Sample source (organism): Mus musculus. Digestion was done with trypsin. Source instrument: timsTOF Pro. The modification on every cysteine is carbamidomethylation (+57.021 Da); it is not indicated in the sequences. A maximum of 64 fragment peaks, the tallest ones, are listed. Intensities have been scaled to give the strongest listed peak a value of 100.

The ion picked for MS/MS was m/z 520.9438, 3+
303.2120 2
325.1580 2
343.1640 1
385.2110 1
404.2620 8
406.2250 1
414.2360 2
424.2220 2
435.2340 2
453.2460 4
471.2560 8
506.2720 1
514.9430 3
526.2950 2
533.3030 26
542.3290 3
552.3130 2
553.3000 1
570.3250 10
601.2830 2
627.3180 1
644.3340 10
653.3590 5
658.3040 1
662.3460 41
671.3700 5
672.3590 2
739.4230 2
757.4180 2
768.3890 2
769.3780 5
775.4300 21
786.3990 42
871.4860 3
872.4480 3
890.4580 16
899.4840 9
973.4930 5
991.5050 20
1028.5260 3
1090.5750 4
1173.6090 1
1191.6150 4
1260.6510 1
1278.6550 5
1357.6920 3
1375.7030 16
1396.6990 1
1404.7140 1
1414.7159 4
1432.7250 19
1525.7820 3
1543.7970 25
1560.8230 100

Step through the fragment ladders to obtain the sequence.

Precursor m/z 520.9438 at 3+ works out to 1559.810 Da neutral mass.

y ladder, read from the C-terminal end, beginning with water plus a proton (19.018):
y2 303.2120: +284.1942 = a gap that fits K + R (order open)
y3 404.2620: +101.0500 = T
y4 533.3030: +129.0410 = E
y5 662.3460: +129.0430 = E
y6 775.4300: +113.0840 = L/I
y7 890.4580: +115.0280 = D
y8 991.5050: +101.0470 = T
y9 1090.5750: +99.0700 = V
y10 1191.6150: +101.0400 = T
y11 1278.6550: +87.0400 = S
y12 1375.7030: +97.0480 = P
y13 1432.7250: +57.0220 = G
Gap from the last y ion to MH+: 128.09 = K

b ladder, starting at 1.007 for a proton, read from the N-terminus:
b(n) 471.2560: +470.2487 = an open gap
b(n) 570.3250: +99.0690 = V
b(n) 671.3700: +101.0450 = T
b(n) 786.3990: +115.0290 = D
b(n) 899.4840: +113.0850 = L/I
b(n) 1028.5260: +129.0420 = E

These steps get as far as KGPSTVTDLEET[284.1942 Da], leaving the gaps open. Each L may be isoleucine.

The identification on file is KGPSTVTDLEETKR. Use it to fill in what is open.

284.1942 = KR (calculated 284.196)
Its calculated mass is 1559.816 Da, and the precursor gives 1559.810.

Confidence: 0.99
Assignments: y2 +KR (303.2120), y3 +T (404.2620), y4 +E (533.3030), y5 +E (662.3460), y6 +L (775.4300), y7 +D (890.4580), y8 +T (991.5050), y9 +V (1090.5750), y10 +T (1191.6150), y11 +S (1278.6550), y12 +P (1375.7030), y13 +G (1432.7250), b5 (471.2560), b6 +V (570.3250), b7 +T (671.3700), b8 +D (786.3990), b9 +L (899.4840), b10 +E (1028.5260), y5-18 (644.3340), y6-18 (757.4180), y7-18 (872.4480), y8-18 (973.4930), y10-18 (1173.6090), y11-18 (1260.6510), y12-18 (1357.6920), y13-18 (1414.7159), b5-18 (453.2460), b6-18 (552.3130), b6-17 (553.3000), b7-18 (653.3590), b8-18 (768.3890), b8-17 (769.3780), a6 (542.3290), a9 (871.4860), precursor-18(3+) (514.9430), precursor (1560.8230), int. GPST (343.1640), int. PSTV (385.2110), int. PSTVTD (601.2830)